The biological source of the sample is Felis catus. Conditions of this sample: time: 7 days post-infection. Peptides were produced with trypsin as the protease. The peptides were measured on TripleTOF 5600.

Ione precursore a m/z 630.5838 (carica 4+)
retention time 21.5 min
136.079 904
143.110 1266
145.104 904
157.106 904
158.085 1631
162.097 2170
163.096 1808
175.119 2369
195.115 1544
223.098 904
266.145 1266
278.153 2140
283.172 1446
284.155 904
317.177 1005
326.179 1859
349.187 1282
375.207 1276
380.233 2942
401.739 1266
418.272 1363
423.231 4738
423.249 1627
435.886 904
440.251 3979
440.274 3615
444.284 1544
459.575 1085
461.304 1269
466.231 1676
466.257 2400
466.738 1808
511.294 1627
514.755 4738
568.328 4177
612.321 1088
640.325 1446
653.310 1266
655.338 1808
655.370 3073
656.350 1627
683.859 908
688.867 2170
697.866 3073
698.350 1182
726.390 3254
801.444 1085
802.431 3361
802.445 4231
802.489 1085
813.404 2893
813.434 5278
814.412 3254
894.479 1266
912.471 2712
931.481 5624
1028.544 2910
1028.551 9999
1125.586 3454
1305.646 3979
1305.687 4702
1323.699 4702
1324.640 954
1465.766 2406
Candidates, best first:
1. [iTRAQ8plex]-RPEDEPPPTAAAAVSASGAPPAR, very strong
Monoisotopic mass: 2518.3083 Da
Matched intensity: 38%
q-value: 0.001
Protein: Pro-apoptotic WT1 regulator (PAWR, A0ABI7X3Y7)
Position in protein: 105-127
Protein's organism: Felis catus
Stretches of unproven order: R1-D4, P8-T9, A12-V14, A16-S17, A19-A22
What each peak is:
136.079 904 [unknown]
143.110 1266 [unknown]
145.104 904 [unknown]
157.106 904 [unknown]
158.085 1631 [unknown]
162.097 2170 [unknown]
163.096 1808 [unknown]
175.119 2369 [y1]
195.115 1544 [unknown]
223.098 904 [unknown]
266.145 1266 [unknown]
278.153 2140 [unknown]
283.172 1446 [unknown]
284.155 904 [unknown]
317.177 1005 [unknown]
326.179 1859 [y3-NH3]
349.187 1282 [unknown]
375.207 1276 [unknown]
380.233 2942 [unknown]
401.739 1266 [unknown]
418.272 1363 [unknown]
423.231 4738 [y4-NH3]
423.249 1627 [unknown]
435.886 904 [unknown]
440.251 3979 [unknown]
440.274 3615 [unknown]
444.284 1544 [unknown]
459.575 1085 [unknown]
461.304 1269 [unknown]
466.231 1676 [unknown]
466.257 2400 [unknown]
466.738 1808 [unknown]
511.294 1627 [y5]
514.755 4738 [unknown]
568.328 4177 [y6]
612.321 1088 [unknown]
640.325 1446 [unknown]
653.310 1266 [unknown]
655.338 1808 [unknown]
655.370 3073 [unknown]
656.350 1627 [unknown]
683.859 908 [unknown]
688.867 2170 [b10-H2O^2]
697.866 3073 [b10^2]
698.350 1182 [unknown]
726.390 3254 [y8]
801.444 1085 [unknown]
802.431 3361 [b4]
802.445 4231 [unknown]
802.489 1085 [unknown]
813.404 2893 [unknown]
813.434 5278 [y9]
814.412 3254 [unknown]
894.479 1266 [y10-H2O]
912.471 2712 [unknown]
931.481 5624 [b5]
1028.544 2910 [b6]
1028.551 9999 [unknown]
1125.586 3454 [b7]
1305.646 3979 [unknown]
1305.687 4702 [b9-H2O]
1323.699 4702 [b9]
1324.640 954 [unknown]
1465.766 2406 [b11]